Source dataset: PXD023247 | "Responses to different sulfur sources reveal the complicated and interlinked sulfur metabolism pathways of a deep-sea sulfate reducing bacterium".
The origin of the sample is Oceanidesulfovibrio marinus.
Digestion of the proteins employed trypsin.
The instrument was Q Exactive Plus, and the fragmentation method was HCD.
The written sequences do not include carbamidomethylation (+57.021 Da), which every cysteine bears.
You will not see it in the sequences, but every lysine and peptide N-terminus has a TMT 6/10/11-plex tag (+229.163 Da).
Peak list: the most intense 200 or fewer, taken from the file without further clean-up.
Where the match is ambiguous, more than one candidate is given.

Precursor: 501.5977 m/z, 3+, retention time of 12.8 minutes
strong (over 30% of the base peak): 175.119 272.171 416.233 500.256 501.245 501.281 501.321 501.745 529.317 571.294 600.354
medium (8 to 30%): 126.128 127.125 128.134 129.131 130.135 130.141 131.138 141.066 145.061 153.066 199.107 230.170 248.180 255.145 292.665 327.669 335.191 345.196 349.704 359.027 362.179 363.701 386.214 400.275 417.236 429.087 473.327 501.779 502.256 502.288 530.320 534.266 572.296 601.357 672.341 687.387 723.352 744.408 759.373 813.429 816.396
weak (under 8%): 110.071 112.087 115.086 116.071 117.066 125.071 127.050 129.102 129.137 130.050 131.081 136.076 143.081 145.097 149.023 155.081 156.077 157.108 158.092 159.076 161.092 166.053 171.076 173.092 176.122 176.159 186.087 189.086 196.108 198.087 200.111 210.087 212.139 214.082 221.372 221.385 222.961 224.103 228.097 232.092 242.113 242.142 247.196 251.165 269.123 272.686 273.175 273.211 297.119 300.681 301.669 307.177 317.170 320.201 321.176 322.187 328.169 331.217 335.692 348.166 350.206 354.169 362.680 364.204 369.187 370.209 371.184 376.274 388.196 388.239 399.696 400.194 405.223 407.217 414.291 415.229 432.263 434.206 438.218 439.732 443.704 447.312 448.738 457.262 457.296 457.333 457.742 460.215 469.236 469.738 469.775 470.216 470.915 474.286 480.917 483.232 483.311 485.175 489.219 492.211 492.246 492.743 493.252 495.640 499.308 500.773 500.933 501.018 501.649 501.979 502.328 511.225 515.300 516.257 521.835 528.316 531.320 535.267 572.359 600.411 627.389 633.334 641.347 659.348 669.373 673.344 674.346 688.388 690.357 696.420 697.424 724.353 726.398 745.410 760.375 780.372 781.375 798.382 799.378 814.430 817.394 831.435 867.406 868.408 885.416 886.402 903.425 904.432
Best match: DALASGSTANNPR
Certainty: firm
Runners-up: none
Formula: C58[13C]4H104N19[15N]O23; Monoisotopic mass: 1501.7688 Da; Bonds covered: 11 of 12; Precursor neutral mass: 1501.771 Da
Fragment annotation:
- b3, 529.32
- b4, 600.35
- b2, 416.23
- y5, 571.29
- y2, 272.17
- y1, 175.12
- y6, 672.34
- b3 iso1, 530.32
- tag reporter, 130.14
- intact tag, 230.17
- b6, 744.41
- tag reporter, 130.14
- b5, 687.39
- tag reporter, 128.13
- b4 iso1, 601.36
- tag reporter, 126.13
- y2-NH3, 255.15
- y7, 759.37
- tag reporter, 127.13
- y8, 816.40
- tag reporter, 129.13
- tag reporter, 131.14
- y3, 386.21
- y5 iso1, 572.30
- internal AS-H2O, 141.07
- internal SG, 145.06
- b1, 345.20
- b7-H2O, 813.43
- y6-H2O²⁺, 327.67
- b2 iso1, 417.24
- internal ST-H2O, 171.08
- a2, 388.24
- internal SGS-H2O, 214.08
- y9, 903.43
- internal TA-CO, 145.10
- y4-NH3, 483.23
- y6 iso1, 673.34
- y1-NH3, 158.09
- internal TA, 173.09
- b6-H2O, 726.40
- b6 iso1, 745.41
- y7 iso1, 760.38
- imm R-NH3, 112.09
- y9-H2O, 885.42
- y7-H2O²⁺, 371.18
- internal AS, 159.08
- y3-NH3, 369.19
- y9-NH3²⁺, 443.70
- y8-H2O, 798.38
- internal AN, 186.09
- b5 iso1, 688.39
- internal ST, 189.09
- a4, 572.36
- internal SG-H2O, 127.05
- internal SG-CO, 117.07
- b5-H2O, 669.37
- internal ST-CO, 161.09
- y9 iso1, 904.43
- y8 iso1, 817.39
- y8-H2O²⁺, 399.70
- internal TA-H2O, 155.08
- y1 iso1, 176.12
- internal AS-CO, 131.08
- y2 iso1, 273.18
- b7-H2O iso1, 814.43
- b7, 831.44
- internal SGS, 232.09
- tag reporter, 129.14
- y9-NH3, 886.40
- y6-H2O²⁺ iso1, 328.17
- y1-H2O, 157.11
- y6 iso2, 674.35
- y8-H2O²⁺ iso1, 400.19
- b3 iso2, 531.32
- y8-H2O iso1, 799.38